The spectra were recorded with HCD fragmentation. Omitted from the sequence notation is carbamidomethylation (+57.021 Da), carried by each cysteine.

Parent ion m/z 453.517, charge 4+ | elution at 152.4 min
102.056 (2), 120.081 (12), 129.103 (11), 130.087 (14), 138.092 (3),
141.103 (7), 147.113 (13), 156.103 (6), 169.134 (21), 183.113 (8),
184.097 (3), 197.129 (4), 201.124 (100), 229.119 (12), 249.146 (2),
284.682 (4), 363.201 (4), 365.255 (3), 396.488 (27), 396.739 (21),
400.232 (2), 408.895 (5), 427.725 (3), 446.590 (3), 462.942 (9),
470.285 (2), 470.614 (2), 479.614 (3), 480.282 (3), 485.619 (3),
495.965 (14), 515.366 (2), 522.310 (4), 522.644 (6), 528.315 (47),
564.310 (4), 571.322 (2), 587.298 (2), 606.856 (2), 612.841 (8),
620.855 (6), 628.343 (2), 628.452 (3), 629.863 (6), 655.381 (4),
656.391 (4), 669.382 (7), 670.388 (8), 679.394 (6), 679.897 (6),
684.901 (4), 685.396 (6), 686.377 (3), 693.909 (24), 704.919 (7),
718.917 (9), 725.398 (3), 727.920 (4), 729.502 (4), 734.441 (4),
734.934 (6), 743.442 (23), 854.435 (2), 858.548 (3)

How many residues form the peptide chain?
It has 16 residues.

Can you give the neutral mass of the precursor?
The calculation (m/z − 1.00728) × 4 returns 1810.039 Da.

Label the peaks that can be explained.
{"201.124": "a2+", "528.315": "y14+++", "396.488": "y14++++", "693.909": "y12++", "743.442": "y13++", "396.739": "y14++++ isotope", "169.134": "internal PV-CO", "495.965": "y13+++", "130.087": "y1-NH3+", "147.113": "y1+", "229.119": "b2+", "129.103": "y1-H2O+", "462.942": "y12+++", "734.934": "y13-NH3++", "685.396": "y12-NH3++", "729.502": "y6+", "734.441": "y13-H2O++", "197.129": "internal PV", "656.391": "y11-H2O++", "363.201": "b7++", "684.901": "y12-H2O++", "858.548": "y7+", "365.255": "y6++", "725.398": "b7+", "628.452": "y5+", "515.366": "y4+", "102.056": "imm(E)", "400.232": "internal VGRS"}

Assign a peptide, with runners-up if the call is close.
1. DLPVGRSVEETLRLVK (very strong)